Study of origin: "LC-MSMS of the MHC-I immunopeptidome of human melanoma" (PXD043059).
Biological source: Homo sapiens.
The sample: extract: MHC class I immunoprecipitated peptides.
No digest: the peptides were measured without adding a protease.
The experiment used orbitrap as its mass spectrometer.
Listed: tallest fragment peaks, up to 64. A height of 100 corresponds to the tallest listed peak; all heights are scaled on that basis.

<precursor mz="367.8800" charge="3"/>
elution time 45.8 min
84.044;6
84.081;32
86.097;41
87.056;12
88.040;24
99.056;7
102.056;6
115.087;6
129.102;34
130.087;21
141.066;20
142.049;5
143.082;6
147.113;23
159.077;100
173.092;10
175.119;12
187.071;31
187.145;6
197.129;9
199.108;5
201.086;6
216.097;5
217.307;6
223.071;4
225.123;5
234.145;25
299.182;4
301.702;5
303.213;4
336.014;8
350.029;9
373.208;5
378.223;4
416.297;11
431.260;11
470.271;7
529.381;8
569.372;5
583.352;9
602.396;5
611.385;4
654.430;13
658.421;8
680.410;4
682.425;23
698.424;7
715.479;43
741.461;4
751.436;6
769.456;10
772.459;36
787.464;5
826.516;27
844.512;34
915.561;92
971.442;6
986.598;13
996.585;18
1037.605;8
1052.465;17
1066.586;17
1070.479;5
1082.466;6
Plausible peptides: {"DAAEIRLVSK": "firm"}
PTMs: none
Elemental formula: C47H84N14O16
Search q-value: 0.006
Protein's organism: Homo sapiens
Stretches of unproven order: R6-V8
Fragment ions: 147.113 is y1 | 234.145 is y2 | 602.396 is y5 | 301.702 is y5²⁺ | 715.479 is y6 | 844.512 is y7 | 915.561 is y8 | 986.598 is y9 | 187.071 is b2 | 129.102 is y1-H2O | 130.087 is y1-NH3 | 826.516 is y7-H2O | 88.040 is a1 | 159.077 is a2 | 115.087 is internal-AA-CO | 143.082 is internal-AA | 173.092 is internal-AE-CO | 201.086 is internal-AE | 470.271 is internal-AEIR | 84.044 is Imm-E-H2O | 84.081 is Imm-K-NH3 | 86.097 is Imm-L/I | 102.056 is Imm-E